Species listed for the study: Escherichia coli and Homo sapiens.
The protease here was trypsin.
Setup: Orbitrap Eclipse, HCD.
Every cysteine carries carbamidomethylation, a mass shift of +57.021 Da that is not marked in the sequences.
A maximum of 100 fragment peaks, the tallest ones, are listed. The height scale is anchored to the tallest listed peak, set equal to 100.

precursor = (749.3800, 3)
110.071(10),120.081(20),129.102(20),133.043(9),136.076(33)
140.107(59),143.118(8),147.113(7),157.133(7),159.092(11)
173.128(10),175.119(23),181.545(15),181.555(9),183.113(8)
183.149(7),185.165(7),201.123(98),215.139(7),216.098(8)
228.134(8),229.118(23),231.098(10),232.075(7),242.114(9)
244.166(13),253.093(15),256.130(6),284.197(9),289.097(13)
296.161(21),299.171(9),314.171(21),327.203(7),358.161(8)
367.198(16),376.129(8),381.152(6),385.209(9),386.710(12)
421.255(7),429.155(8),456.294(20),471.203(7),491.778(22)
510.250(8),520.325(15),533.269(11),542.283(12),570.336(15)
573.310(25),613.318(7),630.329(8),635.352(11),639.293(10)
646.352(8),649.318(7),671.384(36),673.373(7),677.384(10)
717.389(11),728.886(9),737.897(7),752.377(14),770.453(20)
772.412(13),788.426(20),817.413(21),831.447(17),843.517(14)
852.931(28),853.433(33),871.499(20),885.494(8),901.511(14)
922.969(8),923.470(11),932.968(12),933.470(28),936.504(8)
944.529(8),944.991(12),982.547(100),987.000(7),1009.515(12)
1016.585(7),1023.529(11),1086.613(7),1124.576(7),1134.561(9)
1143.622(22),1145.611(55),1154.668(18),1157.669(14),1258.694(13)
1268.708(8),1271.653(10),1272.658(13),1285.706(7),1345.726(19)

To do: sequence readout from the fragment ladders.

Precursor: m/z 749.3800; charge: 3+; neutral mass: 2245.118 Da.

From a start of water plus a proton (19.018), the y ions read from the C-terminal end:
y1 175.119: +156.101 = R
y3 421.255: +246.136 = a gap that could be F + V
y4 520.325: +99.070 = V
y5 635.352: +115.027 = D
y6 772.412: +137.060 = H
y7 885.494: +113.082 = L/I
y8 982.547: +97.053 = P
y9 1145.611: +163.064 = Y
y10 1258.694: +113.083 = L/I
y11 1345.726: +87.032 = S
From the final y ion to the whole peptide (MH+): 900.40 = an unresolved gap

For the b series, read from the N-terminus and start from a proton (1.007):
b2 229.118: +228.111 = a gap that could be D + L/I, or E + V, or M + P
b3 358.161: +129.043 = E
b? 542.283: +184.122 = a gap that could be A + L/I
b? 613.318: +71.035 = A

Between the cleavages of b 613.318 and y 1345.726, by the precursor mass: 288.09 = a gap that could be C(+57.02) + Q

From these steps alone: <gap 228.111>E<gap 184.122>A<gap 288.09>SLYPLHDV<gap 246.136>R. Each L may be isoleucine.

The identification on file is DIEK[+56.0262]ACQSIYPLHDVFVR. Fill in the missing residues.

Gap 228.111 -> DI (228.111)
Gap 184.122 -> K[+56.0262] (184.121)
Gap 288.09 -> C[+57.0215]Q (288.089)
Gap 246.136 -> FV (246.137)
The whole peptide comes to 2245.120 Da, against 2245.118 measured.

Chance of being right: 0.90
Matched peaks: 110.071 [immonium H], 120.081 [immonium F], 133.043 [immonium C(cam)], 136.076 [immonium Y], 175.119 [y1], 201.123 [a2], 216.098 [int. QS], 229.118 [b2], 232.075 [int. AC], 253.093 [int. HD], 289.097 [int. CQ], 296.161 [int. EK[+56.0262]-H2O], 314.171 [int. EK[+56.0262]], 358.161 [b3], 367.198 [int. EK[+56.0262]A-H2O], 376.129 [int. CQS], 385.209 [int. EK[+56.0262]A], 386.710 [y6++], 421.255 [y3], 491.778 [y8++], 520.325 [y4], 542.283 [b4], 573.310 [y9++], 613.318 [b5], 630.329 [y15+++], 635.352 [y5], 673.373 [y11++], 728.886 [y12-NH3++], 772.412 [y6], 817.413 [y13++], 852.931 [y14++], 853.433 [y14++ isotope], 885.494 [y7], 944.991 [y15++], 982.547 [y8], 1009.515 [y16++], 1145.611 [y9], 1258.694 [y10], 1345.726 [y11]